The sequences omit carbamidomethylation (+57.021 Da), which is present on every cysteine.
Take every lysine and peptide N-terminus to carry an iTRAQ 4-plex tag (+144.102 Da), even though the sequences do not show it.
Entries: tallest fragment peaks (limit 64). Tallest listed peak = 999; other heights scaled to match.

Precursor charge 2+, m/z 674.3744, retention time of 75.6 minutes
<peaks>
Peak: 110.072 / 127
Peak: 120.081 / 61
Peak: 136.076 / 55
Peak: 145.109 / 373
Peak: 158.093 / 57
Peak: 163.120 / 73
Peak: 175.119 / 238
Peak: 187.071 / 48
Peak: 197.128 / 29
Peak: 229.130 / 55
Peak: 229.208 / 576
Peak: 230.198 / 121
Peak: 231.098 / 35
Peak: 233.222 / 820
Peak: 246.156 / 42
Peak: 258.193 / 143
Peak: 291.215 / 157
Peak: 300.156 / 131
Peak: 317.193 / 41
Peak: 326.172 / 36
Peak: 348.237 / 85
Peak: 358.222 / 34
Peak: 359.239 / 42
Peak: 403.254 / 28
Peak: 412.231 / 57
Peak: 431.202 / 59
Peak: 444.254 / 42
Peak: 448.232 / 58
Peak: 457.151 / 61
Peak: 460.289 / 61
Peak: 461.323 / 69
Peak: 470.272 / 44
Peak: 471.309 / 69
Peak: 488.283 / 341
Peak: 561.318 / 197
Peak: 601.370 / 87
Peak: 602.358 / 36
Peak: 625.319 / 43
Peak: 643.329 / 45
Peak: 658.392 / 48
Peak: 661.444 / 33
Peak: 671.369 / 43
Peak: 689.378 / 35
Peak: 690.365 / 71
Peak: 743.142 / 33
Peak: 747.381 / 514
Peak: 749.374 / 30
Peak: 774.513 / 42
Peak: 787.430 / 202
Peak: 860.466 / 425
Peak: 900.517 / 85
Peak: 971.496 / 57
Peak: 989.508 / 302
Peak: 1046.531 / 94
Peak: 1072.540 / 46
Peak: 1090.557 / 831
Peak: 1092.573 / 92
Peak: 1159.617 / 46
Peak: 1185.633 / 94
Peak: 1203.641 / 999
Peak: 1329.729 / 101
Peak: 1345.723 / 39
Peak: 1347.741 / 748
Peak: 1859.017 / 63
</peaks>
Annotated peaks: 175.12 is y1 +R, 246.16 is y2 +A, 317.19 is y3 +A, 448.23 is y4 +M, 561.32 is y5 +I, 690.37 is y6 +E, 747.38 is y7 +G, 860.47 is y8 +I, 989.51 is y9 +E, 1090.56 is y10 +T, 258.19 is b1 +L, 359.24 is b2 +T, 488.28 is b3 +E, 601.37 is b4 +I, 658.39 is b5 +G, 787.43 is b6 +E, 900.52 is b7 +I, 158.09 is y1-NH3, 229.13 is y2-NH3, 431.20 is y4-NH3, 971.50 is y9-H2O, 1072.54 is y10-H2O, 470.27 is b3-H2O, 230.20 is a1, 460.29 is a3, 1347.74 is parent, 187.07 is int. GE, 231.10 is int. TE, 300.16 is int. EIG, 145.11 is cleaved tag
Top candidate: LTEIGEIMAAR
How sure: confident
Lower-ranked matches: none
Modifications: only the fixed ones
Calculated mass: 1346.7350 Da
Mass error: -0.5 ppm
Share of listed intensity explained: 56%
Taxon: Neisseria gonorrhoeae
Neutral mass: 1346.734 Da
Residues the ladder does not order: none

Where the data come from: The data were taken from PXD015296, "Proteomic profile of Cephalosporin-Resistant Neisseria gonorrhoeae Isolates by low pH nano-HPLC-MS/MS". Sample species: Neisseria gonorrhoeae. The proteins were cleaved with trypsin. Instrument of acquisition: Q Exactive.